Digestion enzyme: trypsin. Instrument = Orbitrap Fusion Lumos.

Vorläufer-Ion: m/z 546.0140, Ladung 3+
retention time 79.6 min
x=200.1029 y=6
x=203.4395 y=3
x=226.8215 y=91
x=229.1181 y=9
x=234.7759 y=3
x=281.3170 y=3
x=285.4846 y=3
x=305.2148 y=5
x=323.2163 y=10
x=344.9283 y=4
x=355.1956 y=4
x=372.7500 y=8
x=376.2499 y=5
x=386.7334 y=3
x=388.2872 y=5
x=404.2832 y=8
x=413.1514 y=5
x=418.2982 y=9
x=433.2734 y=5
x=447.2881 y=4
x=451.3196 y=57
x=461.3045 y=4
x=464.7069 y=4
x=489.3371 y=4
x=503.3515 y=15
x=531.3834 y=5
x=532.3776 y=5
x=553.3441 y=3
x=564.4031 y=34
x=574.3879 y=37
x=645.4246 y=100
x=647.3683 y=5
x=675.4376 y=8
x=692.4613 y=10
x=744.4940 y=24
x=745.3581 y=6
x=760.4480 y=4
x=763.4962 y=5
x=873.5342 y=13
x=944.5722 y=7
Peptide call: (tmtpro)-VVAAVEAQLK(tmtpro) (confidence 99%)
Theoretical neutral mass: 1635.0216 Da
Bonds covered: 9 of 9
Precursor neutral mass: 1635.020 Da
Stretches of unproven order: none
Peaks accounted for: 200.1029 [AQ internal] | 229.1181 [VE internal] | 305.2148 [whole tag] | 404.2832 [b1] | 451.3196 [y1] | 503.3515 [b2] | 564.4031 [y2] | 574.3879 [b3] | 645.4246 [b4] | 675.4376 [y3-NH3] | 692.4613 [y3] | 744.4940 [b5] | 763.4962 [y4] | 873.5342 [b6] | 944.5722 [b7]